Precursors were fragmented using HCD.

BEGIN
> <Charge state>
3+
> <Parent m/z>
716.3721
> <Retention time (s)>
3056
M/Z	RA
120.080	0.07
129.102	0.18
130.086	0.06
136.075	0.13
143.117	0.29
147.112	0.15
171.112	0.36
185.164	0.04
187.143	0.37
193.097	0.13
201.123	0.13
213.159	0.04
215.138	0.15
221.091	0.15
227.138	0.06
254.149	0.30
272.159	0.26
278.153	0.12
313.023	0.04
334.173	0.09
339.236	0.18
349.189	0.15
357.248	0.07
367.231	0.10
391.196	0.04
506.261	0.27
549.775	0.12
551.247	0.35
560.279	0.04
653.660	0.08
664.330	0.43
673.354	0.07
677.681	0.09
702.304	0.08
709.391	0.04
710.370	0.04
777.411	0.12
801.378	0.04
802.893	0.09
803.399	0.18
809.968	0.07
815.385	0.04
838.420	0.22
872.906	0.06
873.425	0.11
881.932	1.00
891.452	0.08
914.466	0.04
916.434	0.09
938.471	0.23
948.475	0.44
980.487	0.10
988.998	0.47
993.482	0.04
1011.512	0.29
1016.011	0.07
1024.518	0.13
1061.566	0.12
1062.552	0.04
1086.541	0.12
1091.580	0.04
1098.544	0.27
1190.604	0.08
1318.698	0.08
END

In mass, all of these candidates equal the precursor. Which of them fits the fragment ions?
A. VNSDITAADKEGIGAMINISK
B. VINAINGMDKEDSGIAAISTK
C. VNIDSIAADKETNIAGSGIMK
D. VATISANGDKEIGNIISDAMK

It's D: VATISANGDKEIGNIISDAMK. Looking at matched b and y ions, we get 2 for A, 3 for B, 3 for C and 20 for D.

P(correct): 99%
Identified fragments:
| m/z | ion |
|---|---|
| 881.932 | y(17)++ |
| 988.998 | y(19)++ |
| 948.475 | y(9) |
| 664.330 | y(6) |
| 187.143 | int. TI-CO |
| 171.112 | b(2) |
| 551.247 | y(5) |
| 254.149 | b(3)-H2O |
| 143.117 | a(2) |
| 272.159 | b(3) |
| 938.471 | y(18)++ |
| 838.420 | y(16)++ |
| 129.102 | y(1)-H2O |
| 147.112 | y(1) |
| 349.189 | y(3) |
| 215.138 | int. TI |
| 201.123 | int. IS |
| 1024.518 | y(20)++ |
| 1061.566 | y(10) |
| 1086.541 | b(11) |
| 278.153 | y(2) |
| 777.411 | y(7) |
| 873.425 | y(17)-NH3++ |
| 980.487 | y(19)-NH3++ |
| 367.231 | b(4)-H2O |
| 802.893 | y(15)++ |
| 891.452 | y(8) |
| 1318.698 | y(12) |
| 1190.604 | y(11) |
| 1016.011 | y(20)-NH3++ |
| 130.086 | y(1)-NH3 |
| 710.370 | prec-H2O+++ |